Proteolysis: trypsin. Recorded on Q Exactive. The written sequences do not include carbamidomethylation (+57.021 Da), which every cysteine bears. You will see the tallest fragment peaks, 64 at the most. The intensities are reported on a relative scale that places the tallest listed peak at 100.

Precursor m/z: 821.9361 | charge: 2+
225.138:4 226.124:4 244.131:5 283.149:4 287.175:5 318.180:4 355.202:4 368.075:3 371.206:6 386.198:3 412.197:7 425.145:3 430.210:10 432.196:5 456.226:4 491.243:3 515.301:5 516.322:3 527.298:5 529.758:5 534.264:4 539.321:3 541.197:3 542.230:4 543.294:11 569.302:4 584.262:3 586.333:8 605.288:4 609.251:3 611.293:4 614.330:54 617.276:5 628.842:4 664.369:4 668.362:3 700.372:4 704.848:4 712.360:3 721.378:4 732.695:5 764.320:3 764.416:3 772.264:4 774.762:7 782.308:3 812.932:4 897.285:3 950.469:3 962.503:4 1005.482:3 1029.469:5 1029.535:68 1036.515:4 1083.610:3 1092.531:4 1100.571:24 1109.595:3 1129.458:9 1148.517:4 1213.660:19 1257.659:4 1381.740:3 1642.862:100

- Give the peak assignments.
  534.264 [y4], 1029.535 [y9], 1100.571 [y10 +A], 1213.660 [y11 +L], 700.372 [y12^2+ +W], 764.416 [y13^2+ +K], 244.131 [b2 +DK], 430.210 [b3 +W], 543.294 [b4 +L], 614.330 [b5 +A], 1109.595 [b10], 628.842 [b11^2+ +F], 1381.740 [y12-18], 412.197 [b3-18], 668.362 [b12-18^2+], 515.301 [a4], 586.333 [a5], 812.932 [parent-18^2+], 1642.862 [parent], 371.206 [internal WLA]

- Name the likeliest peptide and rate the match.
  DKWLAPDGLIFPDR, confident, 99%

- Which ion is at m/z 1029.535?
  m/z 1029.535 is due to y9, that is, the last 9 residues (PDGLIFPDR), charge 1+.